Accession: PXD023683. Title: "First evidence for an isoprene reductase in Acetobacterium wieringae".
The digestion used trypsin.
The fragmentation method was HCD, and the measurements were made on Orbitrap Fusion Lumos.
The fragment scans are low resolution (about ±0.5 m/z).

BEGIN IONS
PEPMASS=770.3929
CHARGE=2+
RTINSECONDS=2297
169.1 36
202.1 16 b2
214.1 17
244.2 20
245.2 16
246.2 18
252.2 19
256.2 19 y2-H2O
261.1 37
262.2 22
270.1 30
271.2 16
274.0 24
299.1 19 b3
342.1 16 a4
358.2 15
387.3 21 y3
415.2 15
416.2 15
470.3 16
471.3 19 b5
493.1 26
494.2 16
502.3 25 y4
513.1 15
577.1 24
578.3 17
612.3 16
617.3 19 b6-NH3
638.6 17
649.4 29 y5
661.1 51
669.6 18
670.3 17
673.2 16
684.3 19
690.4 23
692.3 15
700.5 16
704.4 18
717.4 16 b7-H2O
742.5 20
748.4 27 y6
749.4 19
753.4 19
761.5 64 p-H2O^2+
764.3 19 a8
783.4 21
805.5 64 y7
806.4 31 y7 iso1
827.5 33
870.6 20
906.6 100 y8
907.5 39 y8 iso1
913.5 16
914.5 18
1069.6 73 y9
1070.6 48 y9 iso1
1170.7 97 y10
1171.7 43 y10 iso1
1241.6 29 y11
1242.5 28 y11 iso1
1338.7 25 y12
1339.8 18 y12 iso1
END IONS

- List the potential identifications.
  SNPATYTGVFDLVR, 99%

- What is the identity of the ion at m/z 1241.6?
  m/z 1241.6 = y11; the last 11 residues (ATYTGVFDLVR), charge 1+.

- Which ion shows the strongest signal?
  The peak at m/z 906.6 belongs to y8, i.e. the last 8 residues (TGVFDLVR), charge 1+.